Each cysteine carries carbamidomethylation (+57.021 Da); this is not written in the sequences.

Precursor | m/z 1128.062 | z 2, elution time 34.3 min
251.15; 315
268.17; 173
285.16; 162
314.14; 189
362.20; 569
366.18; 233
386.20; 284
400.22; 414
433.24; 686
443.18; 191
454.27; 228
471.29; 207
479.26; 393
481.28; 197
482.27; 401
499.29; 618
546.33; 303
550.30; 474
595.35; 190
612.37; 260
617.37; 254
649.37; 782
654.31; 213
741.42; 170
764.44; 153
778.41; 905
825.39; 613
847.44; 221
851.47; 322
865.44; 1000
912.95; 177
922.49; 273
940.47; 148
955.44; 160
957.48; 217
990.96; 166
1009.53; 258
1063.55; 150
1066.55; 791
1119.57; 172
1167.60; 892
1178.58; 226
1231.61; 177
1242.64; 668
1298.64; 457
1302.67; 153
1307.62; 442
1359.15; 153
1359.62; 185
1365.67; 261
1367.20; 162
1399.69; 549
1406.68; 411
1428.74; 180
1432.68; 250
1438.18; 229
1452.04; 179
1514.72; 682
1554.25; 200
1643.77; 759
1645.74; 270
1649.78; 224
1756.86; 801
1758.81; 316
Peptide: LTANVLEDTMTGSASFALAGTGK, almost certain
Modified residues: none
Theoretical neutral mass: 2254.1151 Da
Explained intensity: 50%
Cleavages seen: 16 of 22
Protein: AsmA family protein (MXAN_0182, Q1DFV8)
Residues: 500-522
Stretches of unproven order: L1-N4, G20-K23
Assigned peaks:
251.15; 315 "?"
268.17; 173 "b3-18"
285.16; 162 "int ANV"
314.14; 189 "?"
362.20; 569 "y4"
366.18; 233 "?"
386.20; 284 "int TANV"
400.22; 414 "b4"
433.24; 686 "y5"
443.18; 191 "?"
454.27; 228 "?"
471.29; 207 "a5"
479.26; 393 "?"
481.28; 197 "b5-18"
482.27; 401 "b5-17"
499.29; 618 "b5"
546.33; 303 "y6"
550.30; 474 "?"
595.35; 190 "b6-17"
612.37; 260 "b6"
617.37; 254 "y7"
649.37; 782 "?"
654.31; 213 "?"
741.42; 170 "b7"
764.44; 153 "y8"
778.41; 905 "?"
825.39; 613 "?"
847.44; 221 "?"
851.47; 322 "y9"
865.44; 1000 "?"
912.95; 177 "?"
922.49; 273 "y10"
940.47; 148 "b9-17"
955.44; 160 "?"
957.48; 217 "b9"
990.96; 166 "?"
1009.53; 258 "y11"
1063.55; 150 "?"
1066.55; 791 "y12"
1119.57; 172 "?"
1167.60; 892 "y13"
1178.58; 226 "?"
1231.61; 177 "?"
1242.64; 668 "?"
1298.64; 457 "y14"
1302.67; 153 "?"
1307.62; 442 "?"
1359.15; 153 "?"
1359.62; 185 "?"
1365.67; 261 "?"
1367.20; 162 "?"
1399.69; 549 "y15"
1406.68; 411 "?"
1428.74; 180 "?"
1432.68; 250 "?"
1438.18; 229 "?"
1452.04; 179 "?"
1514.72; 682 "y16"
1554.25; 200 "?"
1643.77; 759 "y17"
1645.74; 270 "?"
1649.78; 224 "?"
1756.86; 801 "y18"
1758.81; 316 "?"

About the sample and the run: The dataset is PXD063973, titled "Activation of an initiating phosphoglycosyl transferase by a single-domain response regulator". Source organism: Myxococcus xanthus DK 1622. Conditions of this sample: strain: DK1622 background; material: cells. Digestion: trypsin. Peptides were fragmented with HCD and the spectra were recorded on Orbitrap Exploris 480.